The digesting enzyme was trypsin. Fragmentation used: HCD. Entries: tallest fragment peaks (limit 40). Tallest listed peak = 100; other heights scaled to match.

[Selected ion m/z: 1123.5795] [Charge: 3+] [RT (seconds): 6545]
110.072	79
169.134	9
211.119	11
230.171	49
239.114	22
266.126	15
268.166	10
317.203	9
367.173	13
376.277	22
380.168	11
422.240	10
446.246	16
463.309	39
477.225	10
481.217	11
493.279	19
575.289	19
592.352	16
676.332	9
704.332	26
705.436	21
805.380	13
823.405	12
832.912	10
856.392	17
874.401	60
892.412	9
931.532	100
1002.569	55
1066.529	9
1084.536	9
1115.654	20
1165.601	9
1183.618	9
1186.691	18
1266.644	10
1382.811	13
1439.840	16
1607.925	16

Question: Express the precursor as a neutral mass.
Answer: Mass (neutral) 3367.717 Da, computed as (m/z − 1.00728) × 3.

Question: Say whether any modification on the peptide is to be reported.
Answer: Yes. Modification entry: a TMT 6/10/11-plex tag on the N-terminus, phosphorylation on S6 and a TMT 6/10/11-plex tag on K27.

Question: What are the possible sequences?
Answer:
  [+229.1629]-SEEETS[+79.9663]PLVTHQNPAGPVAIAPELESK[+229.1629]: 0.95

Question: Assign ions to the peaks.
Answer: 376.28 is y1+ | 463.31 is y2+ | 592.35 is y3+ | 705.44 is y4+ | 931.53 is y6+ | 1002.57 is y7+ | 1115.65 is y8+ | 1186.69 is y9+ | 1382.81 is y11+ | 1439.84 is y12+ | 1607.93 is y14+ | 317.20 is b1+ | 446.25 is b2+ | 575.29 is b3+ | 704.33 is b4+ | 805.38 is b5+ | 493.28 is y7-NH3++ | 874.40 is b6-H3PO4+ | 1084.54 is b8-H3PO4+ | 1183.62 is b9-H3PO4+ | 676.33 is a4+ | 211.12 is internal-TH-CO | 239.11 is internal-TH | 266.13 is internal-HQ | 268.17 is internal-PVA | 367.17 is internal-THQ | 380.17 is internal-HQN | 422.24 is internal-PAGPV | 477.23 is internal-HQNP | 481.22 is internal-THQN | 110.07 is immonium H | 230.17 is tag ion

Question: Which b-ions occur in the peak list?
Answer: b1, b2, b3, b4 and b5.

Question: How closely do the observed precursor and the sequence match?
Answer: m/z calculated: 1123.5724. Resulting error: +6.3 ppm.